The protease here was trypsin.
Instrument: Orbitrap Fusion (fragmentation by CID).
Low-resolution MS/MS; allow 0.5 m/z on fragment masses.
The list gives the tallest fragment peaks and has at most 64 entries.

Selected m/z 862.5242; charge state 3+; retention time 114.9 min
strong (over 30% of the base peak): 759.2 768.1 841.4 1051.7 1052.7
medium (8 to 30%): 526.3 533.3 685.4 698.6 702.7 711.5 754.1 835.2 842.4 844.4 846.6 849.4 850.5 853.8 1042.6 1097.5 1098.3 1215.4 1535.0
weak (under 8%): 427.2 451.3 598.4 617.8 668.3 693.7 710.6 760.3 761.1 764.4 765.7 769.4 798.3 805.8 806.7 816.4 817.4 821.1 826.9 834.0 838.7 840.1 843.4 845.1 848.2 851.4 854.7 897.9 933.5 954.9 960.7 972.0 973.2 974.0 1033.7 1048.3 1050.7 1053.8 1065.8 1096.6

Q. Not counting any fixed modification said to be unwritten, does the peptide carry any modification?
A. Yes, report a TMTpro tag on the N-terminus, a TMTpro tag on K1 and a TMTpro tag on K16.

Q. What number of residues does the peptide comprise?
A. It has 16 residues.

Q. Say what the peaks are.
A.
768.1: b9^2+
759.2: b9-H2O^2+
1051.7: y7
1052.7: y7 M+1
711.5: b8^2+
853.8: y5
702.7: b8-H2O^2+
533.3: b4^2+
526.3: y7^2+
685.4: y3
1535.0: b9
598.4: y2
816.4: b10^2+
854.7: y5 M+1
451.3: y1
1065.8: b4
1033.7: y7-H2O

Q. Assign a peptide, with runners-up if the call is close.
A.
1. [TMTpro]-K[TMTpro]QSLPATSIPTPASFK[TMTpro] (0.99)

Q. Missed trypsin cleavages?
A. n = 1; after K1.

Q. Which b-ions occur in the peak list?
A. b4, b8, b9 and b10.

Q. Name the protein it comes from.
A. E3 SUMO-protein ligase RanBP2 (RANBP2, P49792), residues 1507 to 1522.